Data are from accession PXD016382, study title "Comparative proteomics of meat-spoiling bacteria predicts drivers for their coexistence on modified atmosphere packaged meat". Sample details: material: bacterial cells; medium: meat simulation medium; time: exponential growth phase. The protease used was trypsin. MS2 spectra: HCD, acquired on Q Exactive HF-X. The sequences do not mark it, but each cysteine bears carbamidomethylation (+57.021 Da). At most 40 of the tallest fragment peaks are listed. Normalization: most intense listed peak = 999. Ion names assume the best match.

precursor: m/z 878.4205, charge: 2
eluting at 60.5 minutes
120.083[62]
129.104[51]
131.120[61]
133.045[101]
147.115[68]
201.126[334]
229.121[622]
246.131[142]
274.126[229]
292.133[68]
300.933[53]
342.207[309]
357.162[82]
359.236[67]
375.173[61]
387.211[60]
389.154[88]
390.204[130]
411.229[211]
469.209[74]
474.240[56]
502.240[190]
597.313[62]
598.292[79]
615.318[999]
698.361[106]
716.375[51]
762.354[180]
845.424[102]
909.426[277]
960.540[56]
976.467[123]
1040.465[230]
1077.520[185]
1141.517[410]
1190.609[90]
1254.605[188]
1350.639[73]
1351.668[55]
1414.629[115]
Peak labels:
m/z 147.115: y1 +K
m/z 390.204: y3 +NE
m/z 762.354: y6 +M(ox)PQ
m/z 909.426: y7 +F
m/z 1040.465: y8 +M
m/z 1254.605: y10 +LT
m/z 1414.629: y11 +C
m/z 229.121: b2 +DL
m/z 342.207: b3 +L
m/z 502.240: b4 +C
m/z 716.375: b6 +LT
m/z 1141.517: b9 +MFM(ox)
m/z 129.104: y1-H2O
m/z 598.292: y5-NH3
m/z 845.424: y7-CH4SO
m/z 976.467: y8-CH4SO
m/z 1077.520: y9-CH4SO
m/z 1190.609: y10-CH4SO
m/z 1350.639: y11-CH4SO
m/z 597.313: b5-H2O
m/z 698.361: b6-H2O
m/z 201.126: a2
m/z 246.131: internal LC-CO
m/z 274.126: internal LC
m/z 357.162: internal CLT-H2O
m/z 375.173: internal CLT
m/z 387.211: internal LLC
m/z 469.209: internal PQNE
m/z 120.083: imm. F
m/z 133.045: imm. C(cam)
Match: DLLCLTMFM(ox)PQNEK
Reliability: 99%
PTMs: oxidation on M9
Share of listed intensity explained: 74%
Neutral mass: 1754.826 Da